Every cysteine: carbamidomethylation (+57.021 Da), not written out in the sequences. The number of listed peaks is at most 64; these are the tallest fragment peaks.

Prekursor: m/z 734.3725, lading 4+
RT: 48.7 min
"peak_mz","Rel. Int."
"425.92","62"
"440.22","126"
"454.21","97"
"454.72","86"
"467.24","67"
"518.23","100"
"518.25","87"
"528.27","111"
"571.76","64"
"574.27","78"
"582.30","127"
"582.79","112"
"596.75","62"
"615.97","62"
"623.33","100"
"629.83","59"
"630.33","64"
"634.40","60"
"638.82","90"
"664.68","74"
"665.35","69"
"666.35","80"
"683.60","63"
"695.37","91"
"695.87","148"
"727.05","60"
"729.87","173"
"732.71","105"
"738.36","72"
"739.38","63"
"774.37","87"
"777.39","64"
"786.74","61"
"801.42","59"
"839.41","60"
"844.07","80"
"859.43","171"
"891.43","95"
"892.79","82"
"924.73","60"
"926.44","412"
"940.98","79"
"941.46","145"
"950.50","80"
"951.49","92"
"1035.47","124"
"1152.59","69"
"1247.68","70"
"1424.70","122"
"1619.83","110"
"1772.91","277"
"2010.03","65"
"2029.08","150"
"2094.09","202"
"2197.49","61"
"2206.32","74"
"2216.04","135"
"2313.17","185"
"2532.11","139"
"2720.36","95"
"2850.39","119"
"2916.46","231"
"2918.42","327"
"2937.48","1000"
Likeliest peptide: SGNVHHQFQKLLTEFNKSTDAYELK (prob. 99%)
Chemical formula: C131H200N36O41
Calculated mass: 2933.4672 Da
Error: -2.1 ppm
Share of listed intensity explained: 29%
Bonds covered: 12 of 24
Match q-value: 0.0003
Precursor neutral mass: 2933.461 Da
What each peak is:
- y8, 926.44
- parent-H2O^4, 729.87
- b12^2 M+1, 695.87
- b10^2, 582.30
- b9, 1035.47
- b14, 1619.83
- y5, 623.33
- b8^2, 454.21
- b12^2, 695.37
- b11^2, 638.82
- b9^2, 518.25
- y8-H2O^2, 454.72
- y22^3, 892.79
- y16^2, 950.50
- b16^2, 940.98
- y6, 738.36
- y17-H2O, 2010.03
- b11-H2O^2 M+1, 630.33
- y7, 839.41
- b11-H2O^2, 629.83
- b14-H2O^2, 801.42

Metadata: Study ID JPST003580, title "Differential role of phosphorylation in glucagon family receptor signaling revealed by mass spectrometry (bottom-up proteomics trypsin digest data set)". Origin (species): Homo sapiens. Sample details: strain: FreeStyle 293-F; material: cells; treatment: vehicle (DMSO); time: 10 min. Protease used: trypsin.